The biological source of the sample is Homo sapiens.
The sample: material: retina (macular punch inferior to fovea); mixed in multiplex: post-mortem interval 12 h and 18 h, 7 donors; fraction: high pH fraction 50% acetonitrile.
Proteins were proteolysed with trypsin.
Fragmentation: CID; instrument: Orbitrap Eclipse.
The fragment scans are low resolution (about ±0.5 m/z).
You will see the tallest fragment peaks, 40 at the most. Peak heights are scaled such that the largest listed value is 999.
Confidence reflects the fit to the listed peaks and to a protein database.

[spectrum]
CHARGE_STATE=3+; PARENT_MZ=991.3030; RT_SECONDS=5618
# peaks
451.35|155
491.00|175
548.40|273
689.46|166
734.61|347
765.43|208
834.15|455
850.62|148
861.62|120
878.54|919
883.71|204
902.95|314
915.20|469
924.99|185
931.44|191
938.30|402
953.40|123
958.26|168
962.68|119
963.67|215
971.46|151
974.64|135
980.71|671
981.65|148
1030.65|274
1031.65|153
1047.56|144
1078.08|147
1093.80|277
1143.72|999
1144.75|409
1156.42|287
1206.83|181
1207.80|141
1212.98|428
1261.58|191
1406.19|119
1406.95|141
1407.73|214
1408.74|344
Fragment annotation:
1143.72  b9
980.71  y3
915.20  y11²⁺
834.15  b14²⁺
1144.75  b9 iso1
734.61  b12²⁺
1093.80  y4
1030.65  b8
963.67  y3-NH3
883.71  y2 or b15²⁺
931.44  b7 or b16-H2O²⁺
1261.58  b19²⁺
1206.83  y5
491.00  y3²⁺
689.46  b4
451.35  y1
1031.65  b8 iso1
971.46  y12²⁺
981.65  y3 iso1
1078.08  y15²⁺
1207.80  y5 iso1
962.68  y3-H2O
Best hit: [TMTpro]-VTIAQGGVLPNIQAVLLPK[TMTpro]K[TMTpro], 0.99
Mods: a TMTpro tag on the N-terminus, a TMTpro tag on K19 and a TMTpro tag on K20
Molecular formula: C119[13C]21H242N28[15N]6O34
Mass error: +3.1 ppm
Share of listed intensity explained: 57%
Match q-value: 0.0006
Order not shown by the fragments: V1-A4, G6-V8, P10-I12, Q13-A14, P18-K19